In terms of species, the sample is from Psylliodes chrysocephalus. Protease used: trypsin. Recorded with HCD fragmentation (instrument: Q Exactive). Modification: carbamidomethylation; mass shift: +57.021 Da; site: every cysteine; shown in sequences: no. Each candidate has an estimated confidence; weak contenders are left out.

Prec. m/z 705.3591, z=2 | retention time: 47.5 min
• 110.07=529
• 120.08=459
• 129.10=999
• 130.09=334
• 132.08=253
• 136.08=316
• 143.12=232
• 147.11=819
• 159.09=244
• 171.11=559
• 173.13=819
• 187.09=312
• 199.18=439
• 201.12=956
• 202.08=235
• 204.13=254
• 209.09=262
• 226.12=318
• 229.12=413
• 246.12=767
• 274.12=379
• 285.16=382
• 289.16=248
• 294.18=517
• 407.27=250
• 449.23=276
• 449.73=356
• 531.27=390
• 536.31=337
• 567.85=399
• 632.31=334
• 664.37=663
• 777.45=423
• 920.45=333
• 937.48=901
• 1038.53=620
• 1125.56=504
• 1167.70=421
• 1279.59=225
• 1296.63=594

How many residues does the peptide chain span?
The peptide has 12 residues.

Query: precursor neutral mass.
The value is 1408.704 Da, the product of (m/z − 1.00728) and 2.

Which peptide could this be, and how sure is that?
IGNSTCIQELFK, 99%

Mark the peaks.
[(129.10, "y1-H2O"), (937.48, "y7"), (147.11, "y1"), (664.37, "y5"), (1038.53, "y8"), (1296.63, "y11"), (171.11, "b2"), (294.18, "y2"), (1125.56, "y9"), (120.08, "immonium F"), (777.45, "y6"), (285.16, "b3"), (536.31, "y4"), (130.09, "y1-NH3"), (920.45, "y7-NH3"), (407.27, "y3"), (202.08, "int NS"), (143.12, "a2"), (1279.59, "y11-NH3")]

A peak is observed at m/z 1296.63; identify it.
m/z 1296.63 is assigned as y11, that is, the last 11 residues (GNSTCIQELFK), charge 1+.